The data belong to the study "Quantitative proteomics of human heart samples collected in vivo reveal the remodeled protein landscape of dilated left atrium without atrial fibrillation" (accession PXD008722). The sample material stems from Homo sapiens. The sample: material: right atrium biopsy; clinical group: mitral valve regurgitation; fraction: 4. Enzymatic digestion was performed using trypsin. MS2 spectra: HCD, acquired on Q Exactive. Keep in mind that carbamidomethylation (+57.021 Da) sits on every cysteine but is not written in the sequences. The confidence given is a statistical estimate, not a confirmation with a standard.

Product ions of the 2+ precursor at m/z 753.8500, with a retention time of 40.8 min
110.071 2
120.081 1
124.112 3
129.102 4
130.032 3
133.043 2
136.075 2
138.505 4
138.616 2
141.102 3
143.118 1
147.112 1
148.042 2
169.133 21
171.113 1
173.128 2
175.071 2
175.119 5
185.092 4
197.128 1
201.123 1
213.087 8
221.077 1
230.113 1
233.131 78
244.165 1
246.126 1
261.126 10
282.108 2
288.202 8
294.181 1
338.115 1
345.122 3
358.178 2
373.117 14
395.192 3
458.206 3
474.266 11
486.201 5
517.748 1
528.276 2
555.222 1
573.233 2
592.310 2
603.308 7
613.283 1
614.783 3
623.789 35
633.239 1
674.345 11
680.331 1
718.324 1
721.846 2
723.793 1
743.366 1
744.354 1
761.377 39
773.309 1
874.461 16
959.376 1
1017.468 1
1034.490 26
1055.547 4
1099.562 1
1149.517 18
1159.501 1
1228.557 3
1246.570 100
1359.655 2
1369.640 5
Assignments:
y1	175.12
y2	288.20
y4	474.27
y5	603.31
y6	674.35
y7	761.38
y8	874.46
y9	1034.49
y9++	517.75
y10	1149.52
y11	1246.57
y11++	623.79
y12	1359.66
y12++	680.33
b2	261.13
b3	358.18
b5	633.24
y7-H2O	743.37
y7-NH3	744.35
y9-NH3	1017.47
y11-H2O	1228.56
y11-H2O++	614.78
b2-CH4SO	197.13
b3-CH4SO	294.18
a2	233.13
p-CH4SO++	721.85
int LS-CO	173.13
int PD-CO	185.09
int LS	201.12
int PD	213.09
int PDC	373.12
int LPDC	486.20
int PDCLS	573.23
imm. C(cam)	133.04
Ranked matches:
  M(+15.99)LPDCLSAEGELR	near certain
Modified residues: oxidation on M1
Molecular formula: C61H103N17O23S2
Mass error: +0.0 ppm
Share of listed intensity explained: 83%
Cleavages seen: 11 of 12
Organism: Homo sapiens
Observed mass: 1505.685 Da